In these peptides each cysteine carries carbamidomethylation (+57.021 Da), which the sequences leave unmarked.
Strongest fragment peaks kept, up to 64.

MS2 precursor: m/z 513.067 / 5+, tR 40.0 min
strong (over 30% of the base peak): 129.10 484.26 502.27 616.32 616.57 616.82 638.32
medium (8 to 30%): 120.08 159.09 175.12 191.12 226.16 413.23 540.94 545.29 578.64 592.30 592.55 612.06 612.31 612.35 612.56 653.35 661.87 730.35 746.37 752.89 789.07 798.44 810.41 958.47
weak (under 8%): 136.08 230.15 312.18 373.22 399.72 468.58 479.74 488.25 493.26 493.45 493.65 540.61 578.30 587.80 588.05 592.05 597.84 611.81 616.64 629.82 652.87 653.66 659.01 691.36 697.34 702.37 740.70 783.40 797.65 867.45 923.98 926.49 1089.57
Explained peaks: y1 +R 175.12; y2 +H 312.18; y3 +T 413.23; y4 +A 484.26; y6 +WK 798.44; y6²⁺ 399.72; y7 +Q 926.49; y8 +Y 1089.57; y8²⁺ 545.29; y9²⁺ +W 638.32; y10²⁺ +K 702.37; y10³⁺ 468.58; y11²⁺ +T 752.89; y11³⁺ 502.27; y12²⁺ +D 810.41; y12³⁺ 540.61; y13³⁺ +L 578.30; y14²⁺ +N 923.98; y14³⁺ 616.32; y15³⁺ +Q 659.01; y16³⁺ +D 697.34; y17³⁺ +F 746.37; y18³⁺ +K 789.07; y19⁵⁺ +P 493.26; y9-NH3²⁺ 629.82; int PK 226.16; int TK 230.15; int PKF 373.22; int PKFD 488.25; int PKFDQN 730.35; imm(F) 120.08; imm(Y) 136.08; imm(W) 159.09; y19⁵⁺ iso1 493.45; y19⁵⁺ iso2 493.65; y12³⁺ iso1 540.94; y13³⁺ iso1 578.64
What it could be:
1. VPKFDQNLDTKWYQWKATHR (secure, 99%)
Modifications: none | Calculated monoisotopic mass: 2560.2975 Da | Bond coverage: 18 of 19 | Protein: Cathepsin L2 (CTSV, O60911) | Position in protein: 18-37 | Organism: Homo sapiens | Order taken from the database: W15-K16

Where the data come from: This sample is of Homo sapiens origin. The method of fragmentation was HCD.